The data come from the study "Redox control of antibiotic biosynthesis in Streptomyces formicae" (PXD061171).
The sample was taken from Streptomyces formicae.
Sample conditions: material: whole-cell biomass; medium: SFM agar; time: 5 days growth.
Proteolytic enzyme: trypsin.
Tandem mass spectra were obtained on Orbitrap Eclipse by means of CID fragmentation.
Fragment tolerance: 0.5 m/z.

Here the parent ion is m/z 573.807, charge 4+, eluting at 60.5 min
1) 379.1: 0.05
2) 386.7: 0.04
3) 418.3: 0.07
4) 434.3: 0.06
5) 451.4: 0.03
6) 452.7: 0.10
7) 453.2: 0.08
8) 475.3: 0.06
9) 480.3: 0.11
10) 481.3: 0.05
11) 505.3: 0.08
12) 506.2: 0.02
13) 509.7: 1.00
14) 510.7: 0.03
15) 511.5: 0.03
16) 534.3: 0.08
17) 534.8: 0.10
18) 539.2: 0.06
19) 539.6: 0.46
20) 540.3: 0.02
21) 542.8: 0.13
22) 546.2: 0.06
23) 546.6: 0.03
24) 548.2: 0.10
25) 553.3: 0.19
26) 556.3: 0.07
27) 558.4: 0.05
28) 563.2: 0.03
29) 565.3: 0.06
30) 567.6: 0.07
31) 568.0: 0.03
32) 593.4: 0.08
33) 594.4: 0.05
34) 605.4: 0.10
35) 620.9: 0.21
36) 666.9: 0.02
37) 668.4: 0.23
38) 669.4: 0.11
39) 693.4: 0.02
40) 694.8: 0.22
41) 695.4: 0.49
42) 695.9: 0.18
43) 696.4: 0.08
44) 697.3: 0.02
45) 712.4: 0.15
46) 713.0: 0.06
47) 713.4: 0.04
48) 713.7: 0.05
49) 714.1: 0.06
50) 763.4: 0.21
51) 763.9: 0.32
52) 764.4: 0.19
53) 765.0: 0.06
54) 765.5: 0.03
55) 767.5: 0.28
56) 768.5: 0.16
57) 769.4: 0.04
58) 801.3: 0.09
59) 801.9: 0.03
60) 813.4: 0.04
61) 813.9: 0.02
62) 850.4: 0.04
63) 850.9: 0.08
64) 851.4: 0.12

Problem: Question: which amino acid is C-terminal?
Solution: The residue is arginine (R).

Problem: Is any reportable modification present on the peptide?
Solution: Yes, this peptide carries a TMTpro tag on the N-terminus.

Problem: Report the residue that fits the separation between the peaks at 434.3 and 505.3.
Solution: The observed gap, 71.0, agrees with the residue mass of alanine (A), 71.0.

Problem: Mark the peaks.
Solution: 379.1 is y3, 480.3 is y4, 593.4 is y5, 475.3 is y9(2+), 695.4 is y13(2+), 763.9 is y14(2+), 509.7 is y14(3+), 434.3 is b1, 505.3 is b2, 668.4 is b3, 767.5 is b4, 452.7 is b5(2+), 506.2 is b2 13C, 669.4 is b3 13C, 768.5 is b4 13C

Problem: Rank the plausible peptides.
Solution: [+304.2071]-EAYVHGERPGEAVITGFR (confidence 0.99)